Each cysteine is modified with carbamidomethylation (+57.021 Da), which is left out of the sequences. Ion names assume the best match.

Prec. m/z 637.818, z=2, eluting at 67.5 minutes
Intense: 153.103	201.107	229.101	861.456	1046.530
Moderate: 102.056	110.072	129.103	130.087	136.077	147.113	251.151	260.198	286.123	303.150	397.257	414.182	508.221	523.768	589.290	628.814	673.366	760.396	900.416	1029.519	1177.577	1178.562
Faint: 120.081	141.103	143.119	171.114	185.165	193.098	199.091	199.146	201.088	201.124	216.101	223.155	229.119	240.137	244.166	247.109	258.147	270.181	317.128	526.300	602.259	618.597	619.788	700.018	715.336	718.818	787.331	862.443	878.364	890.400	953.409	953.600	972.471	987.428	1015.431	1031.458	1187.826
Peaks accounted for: 201.11 is a2+ | 1046.53 is y9+ | 229.10 is b2+ | 861.46 is y7+ | 129.10 is y1-H2O+ | 147.11 is y1+ | 1177.58 is y10+ | 508.22 is b9++ | 110.07 is imm H | 397.26 is y3+ | 628.81 is parent-H2O++ | 130.09 is y1-NH3+ | 260.20 is y2+ | 286.12 is b3+ | 760.40 is y6+ | 414.18 is b4+ | 673.37 is y5+ | 102.06 is imm E | 251.15 is internal-HL | 589.29 is y10++ | 523.77 is y9++ | 1015.43 is b9+ | 120.08 is imm F | 602.26 is b6+ | 317.13 is internal-MGQ | 526.30 is y4+ | 223.16 is internal-HL-CO
Proposed sequence: PMGQTSFEHLK
Conf.: almost certain
Other contenders: none in contention
Chemical formula: C56H87N15O17S | Calculated mass: 1273.6125 Da | Share of listed intensity explained: 68% | Cleavages seen: 10 of 10 | From protein: Putative protein-lysine deacylase ABHD14B (ABHD14B, Q96IU4) | Position in protein: 163-173 | Precursor neutral mass: 1273.621 Da

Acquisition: The sample derives from Homo sapiens. Experimental condition: method: Q Exactive, LC-MS/MS. Ion dissociation was performed by HCD.